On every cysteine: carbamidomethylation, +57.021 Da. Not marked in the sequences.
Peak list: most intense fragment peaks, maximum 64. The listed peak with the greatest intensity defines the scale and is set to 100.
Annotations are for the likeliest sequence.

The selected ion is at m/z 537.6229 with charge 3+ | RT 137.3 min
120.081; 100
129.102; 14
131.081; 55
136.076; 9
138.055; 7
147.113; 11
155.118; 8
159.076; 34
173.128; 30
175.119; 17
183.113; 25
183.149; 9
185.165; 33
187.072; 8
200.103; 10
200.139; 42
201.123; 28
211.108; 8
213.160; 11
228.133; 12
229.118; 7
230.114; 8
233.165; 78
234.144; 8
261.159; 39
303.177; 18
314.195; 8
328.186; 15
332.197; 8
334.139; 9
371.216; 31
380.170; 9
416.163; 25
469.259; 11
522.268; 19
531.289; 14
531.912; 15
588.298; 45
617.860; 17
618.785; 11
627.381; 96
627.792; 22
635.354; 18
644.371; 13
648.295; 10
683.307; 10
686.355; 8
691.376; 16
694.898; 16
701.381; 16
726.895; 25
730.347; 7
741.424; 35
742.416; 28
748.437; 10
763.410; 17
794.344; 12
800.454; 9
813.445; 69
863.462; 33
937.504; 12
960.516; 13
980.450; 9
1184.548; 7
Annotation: y1-H2O at 129.102 | a2 at 131.081 | y1 at 147.113 | b2 at 159.076 | b3 at 230.114 | y2 at 234.144 | y8 2+ at 469.259 | y5 at 588.298 | y11 2+ at 617.860 | y12 2+ at 691.376 | y13-CH4SO 2+ at 694.898 | y6 at 701.381 | y13 2+ at 726.895 | y7 at 800.454 | y8 at 937.504
Proposed sequence: SAAM[Oxidation]ALLHVIPEQSK
Match confidence: 99%
Elemental formula: C70H119N19O22S
Monoisotopic mass: 1609.8498 Da
Error: -1.8 ppm
Share of listed intensity explained: 22%
Bond coverage: 9 of 14
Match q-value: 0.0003
Measured neutral mass: 1609.847 Da
Order not shown by the fragments: S1-A2, A5-L7, P11-Q13

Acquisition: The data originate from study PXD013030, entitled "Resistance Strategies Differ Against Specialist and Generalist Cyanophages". The sample: organism: Synechococcus; treatment: cyanophage infection. Peptides were generated by digestion with trypsin. Setup: Q Exactive, HCD.